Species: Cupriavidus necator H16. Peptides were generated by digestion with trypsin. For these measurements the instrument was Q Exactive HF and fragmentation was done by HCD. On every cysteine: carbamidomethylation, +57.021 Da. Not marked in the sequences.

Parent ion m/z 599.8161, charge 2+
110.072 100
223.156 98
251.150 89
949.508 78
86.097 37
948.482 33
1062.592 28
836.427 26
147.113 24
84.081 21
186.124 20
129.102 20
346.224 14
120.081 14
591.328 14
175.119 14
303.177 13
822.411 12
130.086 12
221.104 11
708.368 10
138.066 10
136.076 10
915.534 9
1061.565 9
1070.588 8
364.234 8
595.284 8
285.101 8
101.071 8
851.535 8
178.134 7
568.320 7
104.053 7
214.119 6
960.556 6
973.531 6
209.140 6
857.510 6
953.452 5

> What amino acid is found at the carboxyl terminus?
Lysine, symbol K.

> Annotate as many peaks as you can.
imm K-NH3 84.081, imm L/I 86.097, imm Q 101.071, imm M 104.053, imm H 110.072, y1-H2O 129.102, y1-NH3 130.086, y1 147.113, a2 223.156, b2 251.150, b7 822.411, y8 948.482, b8 953.452, y9 1061.565

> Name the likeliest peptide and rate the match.
HITNLQDMVK (prob. 99%)
Probable co-eluting peptide: HLIQLYEQR (2+), giving y1 175.119, y2 303.177, b3 364.234, y4 595.284, y5 708.368, y6 836.427, y7 949.508, y8 1062.592